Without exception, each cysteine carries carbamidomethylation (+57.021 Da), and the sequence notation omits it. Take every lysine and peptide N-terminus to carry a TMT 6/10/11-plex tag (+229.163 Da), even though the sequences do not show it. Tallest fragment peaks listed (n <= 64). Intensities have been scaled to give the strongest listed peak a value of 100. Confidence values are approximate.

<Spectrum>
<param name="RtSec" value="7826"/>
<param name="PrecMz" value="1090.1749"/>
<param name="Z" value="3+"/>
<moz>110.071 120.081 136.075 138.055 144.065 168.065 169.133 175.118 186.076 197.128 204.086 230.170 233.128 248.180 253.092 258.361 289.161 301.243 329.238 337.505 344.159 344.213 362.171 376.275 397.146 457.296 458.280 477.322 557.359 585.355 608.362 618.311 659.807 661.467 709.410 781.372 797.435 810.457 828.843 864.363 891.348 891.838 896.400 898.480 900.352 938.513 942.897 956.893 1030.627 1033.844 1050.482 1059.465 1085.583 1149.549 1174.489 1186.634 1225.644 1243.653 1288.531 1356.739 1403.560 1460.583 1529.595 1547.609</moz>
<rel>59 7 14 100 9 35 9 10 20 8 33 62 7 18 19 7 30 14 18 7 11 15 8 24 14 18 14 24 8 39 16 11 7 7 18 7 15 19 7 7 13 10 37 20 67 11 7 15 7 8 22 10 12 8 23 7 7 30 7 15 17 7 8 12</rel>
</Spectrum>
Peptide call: VECYDYDNDGSHDLIGTFQTTMTK [almost certain, 99%]
Mods: only the fixed ones
Chemical formula: C135[13C]8H216N32[15N]2O49S2
Theoretical neutral mass: 3267.5106 Da
Mass error: -2.4 ppm
Cleavages seen: 22 of 23
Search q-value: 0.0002
From protein: Copine-3 (Cpne3, Q8BT60)
Position in protein: 212-235
Precursor neutral mass: 3267.503 Da
What each peak is: 110.07 -> H immonium, 120.08 -> F immonium, 136.08 -> Y immonium, 230.17 -> intact tag, 253.09 -> internal-HD, 301.24 -> a1, 329.24 -> b1, 376.28 -> y1, 397.15 -> internal-DGSH, 458.28 -> b2, 477.32 -> y2, 608.36 -> y3, 618.31 -> b3, 709.41 -> y4, 781.37 -> b4, 810.46 -> y5, 891.35 -> b13-H2O++, 891.84 -> b13-NH3++, 896.40 -> b5, 900.35 -> b13++, 938.51 -> y6, 956.89 -> b14++, 1059.47 -> b6, 1085.58 -> y7, 1174.49 -> b7, 1186.63 -> y8, 1225.64 -> y9-H2O, 1243.65 -> y9, 1288.53 -> b8, 1356.74 -> y10, 1403.56 -> b9, 1460.58 -> b10, 1529.60 -> b11-H2O, 1547.61 -> b11

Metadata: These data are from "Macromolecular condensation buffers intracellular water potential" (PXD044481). Sampled organism(s): Mus musculus. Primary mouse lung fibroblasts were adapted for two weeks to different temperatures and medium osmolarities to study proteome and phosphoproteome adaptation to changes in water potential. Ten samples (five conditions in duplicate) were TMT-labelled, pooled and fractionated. Recorded for this sample: material: primary lung fibroblasts; tmt channels: control, hypoosmotic, hyperosmotic, low temperature, high temperature (duplicates) mixed in one run. Peptides were generated by digestion with trypsin. Instrument: Q Exactive (fragmentation by HCD).